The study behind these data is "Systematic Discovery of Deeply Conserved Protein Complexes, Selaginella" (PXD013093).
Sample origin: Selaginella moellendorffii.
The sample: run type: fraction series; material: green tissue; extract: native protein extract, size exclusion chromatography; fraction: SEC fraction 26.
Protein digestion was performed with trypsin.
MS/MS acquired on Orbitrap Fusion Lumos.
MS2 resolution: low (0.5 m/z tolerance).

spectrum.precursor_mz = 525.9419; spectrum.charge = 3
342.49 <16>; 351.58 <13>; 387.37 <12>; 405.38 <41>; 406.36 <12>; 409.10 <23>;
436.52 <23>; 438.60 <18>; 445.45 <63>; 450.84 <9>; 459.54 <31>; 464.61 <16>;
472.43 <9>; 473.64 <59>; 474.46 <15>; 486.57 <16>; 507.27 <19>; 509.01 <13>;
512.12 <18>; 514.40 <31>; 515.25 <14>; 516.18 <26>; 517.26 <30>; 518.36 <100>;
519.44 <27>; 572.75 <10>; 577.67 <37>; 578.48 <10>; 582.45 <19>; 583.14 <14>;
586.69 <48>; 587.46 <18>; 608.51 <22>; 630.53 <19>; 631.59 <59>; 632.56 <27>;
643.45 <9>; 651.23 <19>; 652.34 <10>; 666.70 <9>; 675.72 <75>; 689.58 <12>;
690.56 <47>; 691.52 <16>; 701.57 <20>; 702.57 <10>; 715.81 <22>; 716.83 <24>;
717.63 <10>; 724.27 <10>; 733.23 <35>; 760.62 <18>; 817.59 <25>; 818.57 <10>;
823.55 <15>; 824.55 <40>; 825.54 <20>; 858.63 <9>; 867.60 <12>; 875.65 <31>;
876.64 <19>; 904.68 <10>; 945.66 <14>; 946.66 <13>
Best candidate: TKLDATADELIEEK - confident, 99%
Modifications: none
Chemical formula: C67H114N16O27
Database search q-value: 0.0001
Measured neutral mass: 1574.804 Da
Stretches of unproven order: T1-T6
Explained peaks:
342.49 <16> = unassigned; 351.58 <13> = b7²⁺; 387.37 <12> = y3-H2O; 405.38 <41> = y3; 406.36 <12> = y3+i; 409.10 <23> = b8²⁺;
436.52 <23> = unassigned; 438.60 <18> = y7²⁺; 445.45 <63> = unassigned; 450.84 <9> = unassigned; 459.54 <31> = unassigned; 464.61 <16> = unassigned;
472.43 <9> = unassigned; 473.64 <59> = b9²⁺; 474.46 <15> = unassigned; 486.57 <16> = unassigned; 507.27 <19> = unassigned; 509.01 <13> = unassigned;
512.12 <18> = unassigned; 514.40 <31> = unassigned; 515.25 <14> = unassigned; 516.18 <26> = unassigned; 517.26 <30> = unassigned; 518.36 <100> = y4;
519.44 <27> = y4+i; 572.75 <10> = unassigned; 577.67 <37> = b11-H2O²⁺; 578.48 <10> = unassigned; 582.45 <19> = unassigned; 583.14 <14> = unassigned;
586.69 <48> = b11²⁺; 587.46 <18> = unassigned; 608.51 <22> = unassigned; 630.53 <19> = b6; 631.59 <59> = y5; 632.56 <27> = y5+i;
643.45 <9> = unassigned; 651.23 <19> = b12²⁺; 652.34 <10> = unassigned; 666.70 <9> = unassigned; 675.72 <75> = unassigned; 689.58 <12> = unassigned;
690.56 <47> = unassigned; 691.52 <16> = unassigned; 701.57 <20> = b7; 702.57 <10> = b7+i; 715.81 <22> = b13²⁺; 716.83 <24> = unassigned;
717.63 <10> = unassigned; 724.27 <10> = unassigned; 733.23 <35> = unassigned; 760.62 <18> = y6; 817.59 <25> = unassigned; 818.57 <10> = unassigned;
823.55 <15> = unassigned; 824.55 <40> = unassigned; 825.54 <20> = unassigned; 858.63 <9> = unassigned; 867.60 <12> = unassigned; 875.65 <31> = y7;
876.64 <19> = y7+i; 904.68 <10> = unassigned; 945.66 <14> = b9; 946.66 <13> = unassigned